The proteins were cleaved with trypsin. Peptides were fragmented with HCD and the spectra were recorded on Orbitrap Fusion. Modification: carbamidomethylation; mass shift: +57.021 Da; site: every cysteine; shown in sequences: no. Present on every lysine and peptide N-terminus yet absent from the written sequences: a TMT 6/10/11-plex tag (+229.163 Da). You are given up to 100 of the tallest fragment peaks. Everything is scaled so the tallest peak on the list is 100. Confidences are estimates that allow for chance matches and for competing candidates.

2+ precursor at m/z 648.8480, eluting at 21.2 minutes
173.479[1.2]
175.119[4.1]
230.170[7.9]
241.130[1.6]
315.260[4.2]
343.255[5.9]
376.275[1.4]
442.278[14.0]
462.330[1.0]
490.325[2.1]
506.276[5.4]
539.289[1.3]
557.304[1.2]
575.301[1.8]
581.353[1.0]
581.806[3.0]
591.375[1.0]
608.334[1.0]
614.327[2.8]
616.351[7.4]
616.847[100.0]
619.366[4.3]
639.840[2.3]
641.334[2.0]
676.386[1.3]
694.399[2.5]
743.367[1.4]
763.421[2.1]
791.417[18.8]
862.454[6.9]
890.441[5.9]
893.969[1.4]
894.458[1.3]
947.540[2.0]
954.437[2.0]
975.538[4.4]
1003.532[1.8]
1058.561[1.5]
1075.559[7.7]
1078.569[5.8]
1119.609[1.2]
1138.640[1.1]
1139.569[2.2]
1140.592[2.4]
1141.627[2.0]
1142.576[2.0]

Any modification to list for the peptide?
The answer is yes: deamidation on N5 and oxidation on M8.

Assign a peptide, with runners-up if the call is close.
1. IFEGN[+0.9840]ALM[+15.9949]R - very strong

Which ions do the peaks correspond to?
616.85 = p-CH4SO++; 791.42 = b5; 442.28 = y4-CH4SO; 230.17 = whole tag; 862.45 = b6; 343.26 = b1; 890.44 = y8-CH4SO; 506.28 = y4; 975.54 = b7; 619.37 = b3; 315.26 = a1; 175.12 = y1; 614.33 = y6-CH4SO; 639.84 = p-H2O++; 490.33 = b2; 763.42 = a5; 954.44 = y8; 947.54 = a7; 743.37 = y7-CH4SO; 676.39 = b4; 557.30 = y5-CH4SO; 462.33 = a2; 591.38 = a3

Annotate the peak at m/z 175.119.
You are looking at y1 at m/z 175.119, which corresponds to the last residue (R), charge 1+.

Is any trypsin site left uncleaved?
None present.

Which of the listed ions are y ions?
y1, y4 and y8.

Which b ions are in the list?
b1, b2, b3, b4, b5, b6 and b7.